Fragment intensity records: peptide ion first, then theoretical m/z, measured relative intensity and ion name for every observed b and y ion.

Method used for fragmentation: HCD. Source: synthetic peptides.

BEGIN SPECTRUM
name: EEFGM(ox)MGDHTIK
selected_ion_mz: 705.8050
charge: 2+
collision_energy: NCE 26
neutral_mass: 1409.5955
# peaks
• 576.762 [100] = y10^2
• 1005.449 [43] = y9
• 670.352 [42] = y6
• 259.092 [37] = b2
• 801.392 [37] = y7
• 1152.518 [24] = y10
• 147.113 [22] = y1
• 503.228 [22] = y9^2
• 498.303 [17] = y4
• 260.197 [13] = y2
• 361.245 [12] = y3
• 948.428 [11] = y8
• 641.284 [10] = y11^2
• 1264.497 [9] = b11
• 474.717 [7] = y8^2
• 610.218 [6] = b5
• 613.330 [6] = y5
• 1050.366 [5] = b9
• 1151.413 [5] = b10
• 406.161 [4] = b3
• 463.182 [3] = b4
• 741.258 [2] = b6
• 1281.560 [2] = y11
END SPECTRUM

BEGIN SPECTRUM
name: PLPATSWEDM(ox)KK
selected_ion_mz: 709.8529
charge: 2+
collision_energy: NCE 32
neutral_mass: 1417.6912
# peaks
• 604.784 [100] = y10^2
• 1208.562 [31] = y10
• 211.144 [22] = b2
• 1040.472 [12] = y8
• 939.424 [9] = y7
• 422.243 [7] = y3
• 520.740 [7] = y8^2
• 661.326 [7] = y11^2
• 1111.509 [7] = y9
• 852.392 [6] = y6
• 556.258 [5] = y9^2
• 147.113 [4] = y1
• 537.270 [4] = y4
• 666.313 [4] = y5
• 275.208 [2] = y2
• 308.197 [2] = b3
• 379.234 [2] = b4
END SPECTRUM

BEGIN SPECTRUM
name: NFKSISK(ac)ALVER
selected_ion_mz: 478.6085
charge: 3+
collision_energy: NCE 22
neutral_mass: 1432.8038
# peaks
• 587.351 [100] = y5
• 516.314 [77] = y4
• 403.230 [63] = y3
• 586.854 [47] = y10^2
• 459.756 [27] = b8^2
• 660.388 [19] = y11^2
• 918.504 [19] = b8
• 258.661 [17] = y4^2
• 304.162 [17] = y2
• 424.237 [16] = b7^2
• 422.748 [14] = y7^2
• 379.232 [13] = y6^2
• 590.330 [11] = b5
• 677.362 [11] = b6
• 262.119 [10] = b2
• 294.179 [9] = y5^2
• 847.467 [9] = b7
• 175.119 [5] = y1
• 479.290 [5] = y8^2
• 757.457 [5] = y6
• 844.489 [2] = y7
• 1031.588 [2] = b9
• 202.119 [1] = y3^2
• 522.806 [1] = y9^2
END SPECTRUM

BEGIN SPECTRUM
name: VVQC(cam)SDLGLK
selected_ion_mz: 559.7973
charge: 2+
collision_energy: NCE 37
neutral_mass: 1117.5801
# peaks
• 430.302 [100] = y4
• 792.392 [98] = y7
• 317.218 [87] = y3
• 632.361 [83] = y6
• 147.113 [71] = y1
• 920.451 [53] = y8
• 199.144 [45] = b2
• 545.329 [30] = y5
• 260.197 [23] = y2
• 327.203 [11] = b3
• 396.700 [6] = y7^2
END SPECTRUM

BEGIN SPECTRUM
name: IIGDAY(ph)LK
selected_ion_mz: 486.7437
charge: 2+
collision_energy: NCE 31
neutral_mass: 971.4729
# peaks
• 746.312 [100] = y6
• 574.264 [22] = y4
• 859.396 [20] = y7
• 227.175 [11] = b2
• 503.227 [7] = y3
• 260.197 [6] = y2
• 689.291 [6] = y5
• 147.113 [2] = y1
• 430.202 [2] = y7^2
• 713.291 [1] = b6
END SPECTRUM

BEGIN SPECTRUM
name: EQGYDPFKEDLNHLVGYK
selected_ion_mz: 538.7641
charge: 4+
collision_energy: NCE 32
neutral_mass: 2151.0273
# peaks
• 520.612 [100] = y13^3
• 632.316 [51] = y16^3
• 780.414 [42] = y13^2
• 558.954 [33] = y14^3
• 658.354 [29] = y11^2
• 466.266 [26] = y4
• 669.315 [24] = b17^3
• 367.198 [20] = y3
• 579.350 [20] = y5
• 147.113 [18] = y1
• 731.888 [17] = y12^2
• 837.928 [15] = y14^2
• 358.708 [12] = y6^2
• 472.272 [12] = y8^2
• 716.409 [12] = y6
• 594.306 [10] = y10^2
• 529.785 [8] = y9^2
• 415.730 [7] = y7^2
• 488.261 [7] = y12^3
• 613.309 [7] = y15^3
• 830.452 [7] = y7
• 258.108 [5] = b2
• 310.176 [4] = y2
• 1187.605 [4] = y10
• 1058.563 [3] = y9
• 439.238 [2] = y11^3
• 943.536 [2] = y8
• 593.220 [1] = b5
• 1315.700 [1] = y11
END SPECTRUM

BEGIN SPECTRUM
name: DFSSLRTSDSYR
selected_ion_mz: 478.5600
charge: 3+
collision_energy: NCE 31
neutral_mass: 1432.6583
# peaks
• 586.289 [100] = y10^2
• 542.773 [18] = y9^2
• 425.214 [12] = y3
• 263.103 [6] = b2
• 499.257 [6] = y8^2
• 728.321 [5] = y6
• 175.119 [4] = y1
• 442.715 [2] = y7^2
• 627.273 [2] = y5
• 659.823 [2] = y11^2
• 540.241 [1] = y4
END SPECTRUM

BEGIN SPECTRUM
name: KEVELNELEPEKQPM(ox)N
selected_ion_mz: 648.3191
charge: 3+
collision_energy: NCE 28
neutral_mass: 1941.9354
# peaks
• 430.203 [100] = y7^2
• 859.398 [74] = y7
• 842.425 [54] = b7
• 377.149 [29] = y3
• 1084.552 [27] = b9
• 955.509 [23] = b8
• 421.716 [16] = b7^2
• 133.061 [9] = y1
• 633.302 [9] = y5
• 599.340 [8] = b5
• 713.383 [8] = b6
• 783.904 [8] = b13^2
• 988.440 [7] = y8
• 486.256 [6] = b4
• 762.345 [5] = y6
• 905.948 [4] = b15^2
• 280.096 [3] = y2
• 357.213 [3] = b3
• 505.208 [3] = y4
• 542.780 [3] = b9^2
• 258.145 [2] = b2
• 478.258 [2] = b8^2
• 1101.525 [1] = y9
END SPECTRUM

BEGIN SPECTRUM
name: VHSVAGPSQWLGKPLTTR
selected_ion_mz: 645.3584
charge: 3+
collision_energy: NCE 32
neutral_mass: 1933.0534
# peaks
• 237.135 [100] = b2
• 772.468 [89] = y7
• 587.351 [86] = y5
• 849.470 [68] = y16^2
• 756.420 [51] = y14^2
• 885.552 [45] = y8
• 720.902 [43] = y13^2
• 1071.631 [29] = y9
• 324.167 [24] = b3
• 692.391 [24] = y12^2
• 805.954 [22] = y15^2
• 175.119 [17] = y1
• 863.437 [17] = b9
• 294.179 [8] = y5^2
• 494.272 [8] = b5
• 735.378 [7] = b8
• 1049.516 [7] = b10
• 423.235 [6] = b4
• 490.298 [6] = y4
• 536.319 [6] = y9^2
• 715.446 [6] = y6
• 551.294 [5] = b6
• 525.262 [4] = b10^2
• 1199.690 [4] = y10
• 1286.722 [4] = y11
• 1440.796 [4] = y13
• 276.167 [3] = y2
• 358.227 [3] = y6^2
• 377.214 [3] = y3
• 918.000 [3] = y17^2
• 1383.774 [3] = y12
END SPECTRUM

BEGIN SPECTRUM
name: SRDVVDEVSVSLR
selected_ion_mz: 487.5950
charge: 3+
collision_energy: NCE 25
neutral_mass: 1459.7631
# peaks
• 561.336 [100] = y5
• 801.374 [67] = b7
• 375.235 [29] = y3
• 474.303 [22] = y4
• 672.331 [17] = b6
• 557.304 [15] = b5
• 660.404 [14] = y6
• 458.236 [10] = b4
• 900.442 [9] = b8
• 401.190 [8] = b7^2
• 175.119 [4] = y1
• 281.171 [4] = y5^2
• 494.241 [4] = b9^2
• 904.473 [4] = y8
• 330.706 [3] = y6^2
• 336.669 [3] = b6^2
• 789.446 [3] = y7
• 987.474 [3] = b9
• 237.655 [2] = y4^2
• 288.203 [2] = y2
• 450.725 [2] = b8^2
END SPECTRUM

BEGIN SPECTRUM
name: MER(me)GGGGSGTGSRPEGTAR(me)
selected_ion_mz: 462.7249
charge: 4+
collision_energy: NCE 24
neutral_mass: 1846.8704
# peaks
• 472.749 [100] = y9^2
• 551.784 [62] = y11^2
• 523.273 [42] = y10^2
• 572.951 [41] = y18^3
• 454.224 [27] = y15^3
• 659.293 [18] = b7
• 746.325 [12] = b8
• 349.184 [11] = y10^3
• 444.238 [10] = y8^2
• 529.936 [10] = y17^3
• 803.346 [10] = b9
• 595.300 [9] = y12^2
• 602.271 [7] = b6
• 373.666 [6] = b8^2
• 402.177 [4] = b9^2
• 452.701 [3] = b10^2
• 545.250 [3] = b5
• 623.810 [3] = y13^2
• 368.191 [2] = y11^3
• 418.241 [2] = y4
• 644.336 [2] = y6
• 652.321 [2] = y14^2
END SPECTRUM

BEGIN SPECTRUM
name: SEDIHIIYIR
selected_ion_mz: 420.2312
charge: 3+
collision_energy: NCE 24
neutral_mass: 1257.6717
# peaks
• 521.806 [100] = y8^2
• 407.750 [72] = y6^2
• 564.350 [54] = y4
• 677.434 [46] = y5
• 586.327 [35] = y9^2
• 451.266 [33] = y3
• 217.082 [28] = b2
• 464.292 [22] = y7^2
• 814.493 [11] = y6
• 582.252 [9] = b5
• 175.119 [7] = y1
• 332.109 [5] = b3
• 348.172 [5] = b6^2
• 288.203 [4] = y2
• 291.630 [4] = b5^2
• 695.336 [3] = b6
END SPECTRUM